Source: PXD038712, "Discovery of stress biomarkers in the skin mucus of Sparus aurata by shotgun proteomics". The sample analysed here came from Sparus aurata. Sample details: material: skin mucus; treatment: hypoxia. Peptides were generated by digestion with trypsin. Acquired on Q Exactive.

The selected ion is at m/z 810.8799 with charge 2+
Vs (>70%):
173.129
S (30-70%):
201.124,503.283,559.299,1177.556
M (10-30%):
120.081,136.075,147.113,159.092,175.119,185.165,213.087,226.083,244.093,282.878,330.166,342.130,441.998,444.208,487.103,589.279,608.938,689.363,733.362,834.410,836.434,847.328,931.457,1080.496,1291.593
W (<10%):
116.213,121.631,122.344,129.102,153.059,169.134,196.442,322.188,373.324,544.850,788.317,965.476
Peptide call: SIENPDEFWGDIAK
How sure: firm, 99%
Lower-ranked matches: none
Mods: none
Molecular formula: C73H105N17O25
Theoretical neutral mass: 1619.7468 Da
Precursor error: -0.9 ppm
Matched intensity: 64%
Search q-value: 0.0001
Protein match: Propionate--CoA ligase (ACSS2, A0A671Z0X7)
Protein positions: 37-50
Species: Sparus aurata
Precursor neutral mass: 1619.745 Da
Order not fixed by the main ion series: S1-I2, G10-A13
What each peak is: 120.08 immonium F, 129.10 y1-H2O, 147.11 y1, 159.09 immonium W, 173.13 a2, 201.12 b2, 213.09 int(PD), 226.08 int(EN-H2O), 244.09 int(EN), 330.17 b3, 342.13 int(PDE), 444.21 b4, 503.28 y5, 589.28 y10++, 689.36 y6, 836.43 y7, 965.48 y8, 1080.50 y9, 1177.56 y10, 1291.59 y11